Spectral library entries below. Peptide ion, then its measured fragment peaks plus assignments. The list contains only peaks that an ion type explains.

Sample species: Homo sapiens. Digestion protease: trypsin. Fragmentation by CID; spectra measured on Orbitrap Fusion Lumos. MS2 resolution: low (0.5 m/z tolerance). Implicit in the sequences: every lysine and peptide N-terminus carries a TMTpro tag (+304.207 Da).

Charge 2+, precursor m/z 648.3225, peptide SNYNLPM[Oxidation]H
400.07,41[y3]  400.89,2[y3 M+1]  513.17,5[y4]  639.43,33[precursor-H2O++]  669.23,2[b3]
783.29,13[b4]  896.37,100[b5]  897.43,5[b5 M+1]  1140.46,15[b7]  1141.49,2[b7 M+1]
Confidence: 98%

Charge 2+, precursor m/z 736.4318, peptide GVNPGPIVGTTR
362.05,17[b1]  433.15,13[a2]  461.24,27[b2]  533.28,18[y5]  575.19,80[b3]
727.41,100[precursor-H2O++]  729.21,19[b5]  897.40,77[y9]  939.45,15[b7]  1011.51,47[y10]
1038.56,27[b8]  1110.50,14[y11]
Confidence: 99%

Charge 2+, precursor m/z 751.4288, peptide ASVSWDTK
348.24,6[a1]  376.14,18[b1]  451.19,18[y1]  463.18,15[b2]  544.17,11[b3-H2O]
552.26,93[y2]  562.23,28[b3]  649.30,19[b4]  667.25,21[y3]  742.39,46[precursor-H2O++]
835.39,10[b5]  853.35,23[y4]  940.35,43[y5]  950.42,100[b6]  1039.47,10[y6]
1051.34,11[b7]  1126.55,33[y7]
Confidence: 99%

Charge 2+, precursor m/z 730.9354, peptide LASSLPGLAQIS
347.00,5[y3]  621.79,39[b10++]  663.23,5[b4]  685.26,75[y7]  686.23,4[y7 M+1]
721.83,12[precursor-H2O++]  758.31,4[b5-H2O]  776.38,100[b5]  798.40,4[y8]  1114.61,15[b9]
1242.60,4[b10]
Confidence: 99%